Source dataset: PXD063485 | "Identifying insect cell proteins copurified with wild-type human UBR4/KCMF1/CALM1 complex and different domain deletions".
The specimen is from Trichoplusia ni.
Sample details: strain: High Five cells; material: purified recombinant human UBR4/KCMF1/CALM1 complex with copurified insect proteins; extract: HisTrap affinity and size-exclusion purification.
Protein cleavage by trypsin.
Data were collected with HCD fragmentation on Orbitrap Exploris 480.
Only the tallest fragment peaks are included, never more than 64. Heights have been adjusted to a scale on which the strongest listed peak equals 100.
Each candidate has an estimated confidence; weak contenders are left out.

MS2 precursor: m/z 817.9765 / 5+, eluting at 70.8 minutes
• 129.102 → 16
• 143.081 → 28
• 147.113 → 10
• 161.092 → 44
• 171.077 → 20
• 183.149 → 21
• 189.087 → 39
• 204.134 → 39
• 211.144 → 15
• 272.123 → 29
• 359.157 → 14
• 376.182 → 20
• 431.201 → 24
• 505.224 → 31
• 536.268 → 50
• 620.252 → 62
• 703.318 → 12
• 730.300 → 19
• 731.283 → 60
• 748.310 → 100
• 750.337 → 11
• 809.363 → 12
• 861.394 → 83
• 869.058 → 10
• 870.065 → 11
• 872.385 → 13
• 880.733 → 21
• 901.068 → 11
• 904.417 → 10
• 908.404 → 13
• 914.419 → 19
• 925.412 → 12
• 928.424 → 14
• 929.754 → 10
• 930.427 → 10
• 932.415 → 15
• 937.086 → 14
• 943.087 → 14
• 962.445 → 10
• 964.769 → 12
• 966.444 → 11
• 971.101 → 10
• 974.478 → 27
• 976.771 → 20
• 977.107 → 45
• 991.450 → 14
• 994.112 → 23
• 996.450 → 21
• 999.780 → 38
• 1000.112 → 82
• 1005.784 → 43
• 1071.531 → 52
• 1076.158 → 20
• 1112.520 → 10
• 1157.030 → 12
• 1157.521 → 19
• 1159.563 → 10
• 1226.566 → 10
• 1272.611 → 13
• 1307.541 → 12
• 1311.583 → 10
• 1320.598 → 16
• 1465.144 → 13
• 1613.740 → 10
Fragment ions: 147.11 = y1, 204.13 = y2, 376.18 = y4, 505.22 = y5, 620.25 = y6, 748.31 = y7, 861.39 = y8, 431.20 = y8++, 974.48 = y9, 1071.53 = y10, 536.27 = y10++, 1272.61 = y12, 1112.52 = y20++, 189.09 = b2, 1307.54 = b13, 996.45 = b19++, 1157.03 = b22++, 901.07 = b25+++, 976.77 = b27+++, 1005.78 = b28+++, 129.10 = y1-H2O, 730.30 = y7-H2O, 731.28 = y7-NH3, 171.08 = b2-H2O, 272.12 = b3-H2O, 359.16 = b4-H2O, 161.09 = a2, 183.15 = int PL-CO, 211.14 = int PL, 977.11 = b27+++ isotope
Assignment: STTSSTTSSQHSDSRQLAEPSHWDSLNSPLIQDEGDGK, very likely, 90%
Modified residues: none
Formula: C167H261N51O69
Intensity explained: 63%
Protein match: Heat shock protein 21.4 (Hsp21.4, A0A7G9U7K2)
Organism: Trichoplusia ni
Measured neutral mass: 4084.846 Da